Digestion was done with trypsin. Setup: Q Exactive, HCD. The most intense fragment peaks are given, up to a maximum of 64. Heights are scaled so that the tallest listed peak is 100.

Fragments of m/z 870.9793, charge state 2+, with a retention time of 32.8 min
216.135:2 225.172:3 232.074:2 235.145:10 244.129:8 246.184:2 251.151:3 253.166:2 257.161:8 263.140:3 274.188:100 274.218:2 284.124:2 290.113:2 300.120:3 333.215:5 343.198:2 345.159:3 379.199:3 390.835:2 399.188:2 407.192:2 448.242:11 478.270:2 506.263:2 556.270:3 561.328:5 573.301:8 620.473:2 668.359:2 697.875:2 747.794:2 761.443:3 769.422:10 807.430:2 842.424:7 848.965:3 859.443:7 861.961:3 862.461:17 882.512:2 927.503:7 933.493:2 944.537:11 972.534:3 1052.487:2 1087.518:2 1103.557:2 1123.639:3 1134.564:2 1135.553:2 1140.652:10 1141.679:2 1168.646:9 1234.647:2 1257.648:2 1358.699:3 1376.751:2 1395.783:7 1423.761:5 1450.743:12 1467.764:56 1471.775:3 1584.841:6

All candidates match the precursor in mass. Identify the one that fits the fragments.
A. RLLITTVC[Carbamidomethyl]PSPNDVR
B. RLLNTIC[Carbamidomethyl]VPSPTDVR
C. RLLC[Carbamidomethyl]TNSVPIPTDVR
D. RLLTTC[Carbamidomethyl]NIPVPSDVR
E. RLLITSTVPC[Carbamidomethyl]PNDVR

It is D, RLLTTC[Carbamidomethyl]NIPVPSDVR.

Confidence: 99%
What each peak is: 274.188 (y2), 573.301 (y5), 769.422 (y7), 882.512 (y8), 1257.648 (y11), 1358.699 (y12), 1471.775 (y13), 1584.841 (y14), 859.443 (b7), 972.534 (b8), 1168.646 (b10), 1467.764 (b13), 257.161 (y2-NH3), 556.270 (y5-NH3), 253.166 (b2-NH3), 842.424 (b7-NH3), 668.359 (b12-NH3(2+)), 1450.743 (b13-NH3), 944.537 (a8), 1140.652 (a10), 861.961 (prec-H2O(2+)), 862.461 (prec-NH3(2+)), 300.120 (int. PSD), 399.188 (int. VPSD)